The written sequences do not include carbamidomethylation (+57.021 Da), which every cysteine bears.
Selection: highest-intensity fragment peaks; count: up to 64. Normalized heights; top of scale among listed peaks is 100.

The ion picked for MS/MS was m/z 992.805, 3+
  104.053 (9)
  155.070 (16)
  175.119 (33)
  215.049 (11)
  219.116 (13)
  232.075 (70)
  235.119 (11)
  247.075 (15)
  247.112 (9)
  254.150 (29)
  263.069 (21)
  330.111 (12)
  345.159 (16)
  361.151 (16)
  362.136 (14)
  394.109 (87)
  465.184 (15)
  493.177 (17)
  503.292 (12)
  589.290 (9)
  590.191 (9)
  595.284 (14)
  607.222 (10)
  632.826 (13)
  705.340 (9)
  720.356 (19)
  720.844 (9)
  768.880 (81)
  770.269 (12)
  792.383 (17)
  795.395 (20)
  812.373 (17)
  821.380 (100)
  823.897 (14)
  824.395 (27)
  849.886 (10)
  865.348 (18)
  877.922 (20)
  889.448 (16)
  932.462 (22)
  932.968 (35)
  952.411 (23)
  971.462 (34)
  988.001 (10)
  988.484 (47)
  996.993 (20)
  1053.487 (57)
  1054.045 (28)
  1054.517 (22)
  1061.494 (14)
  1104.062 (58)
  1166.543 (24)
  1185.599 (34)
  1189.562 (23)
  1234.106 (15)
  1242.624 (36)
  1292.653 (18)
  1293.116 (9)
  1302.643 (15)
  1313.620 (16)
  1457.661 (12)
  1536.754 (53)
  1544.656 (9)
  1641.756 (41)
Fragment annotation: y1 +R 175.119, y4 +QYE 595.284, y6 +SI 795.395, y7 +H 932.462, y8 +E 1061.494, y9 +Q 1189.562, y10 +L 1302.643, y11^2+ +H 720.356, y12 +P 1536.754, y12^2+ 768.880, y14^2+ +LQ 889.448, y15^2+ +S 932.968, y16^2+ +Q 996.993, y18^2+ +TI 1104.062, y19^2+ +Y 1185.599, y20^2+ +N 1242.624, b2 +MD 247.075, b3 +M[Oxidation] 394.109, b4 +V 493.177, b5 +N 607.222, y13-H2O^2+ 823.897, y13-NH3^2+ 824.395, y16-H2O^2+ 988.001, y16-NH3^2+ 988.484, y20-NH3^2+ 1234.106, b3-CH4SO 330.111, b5-NH3 590.191, a4 465.184, internal M[Oxidation]V-CO 219.116, internal PH 235.119, internal M[Oxidation]V 247.112, internal DM[Oxidation] 263.069, internal M[Oxidation]VN 361.151, internal DM[Oxidation]V 362.136, imm. M 104.053
Sequence: MDM[Oxidation]VNYTIQSLQPHLQEHSIQYER (50%) or M[Oxidation]DMVNYTIQSLQPHLQEHSIQYER (50%)
Source protein: T-complex protein 11 homolog (TCP11, Q8WWU5)
Position in protein: 204-227
Organism: Homo sapiens
Measured neutral mass: 2975.393 Da

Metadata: Organism: Homo sapiens. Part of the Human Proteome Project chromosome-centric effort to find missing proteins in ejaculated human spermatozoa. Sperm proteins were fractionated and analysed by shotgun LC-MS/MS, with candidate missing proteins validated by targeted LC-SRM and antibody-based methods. The sample: material: ejaculated spermatozoa. Protein cleavage by trypsin. Fragmented by HCD.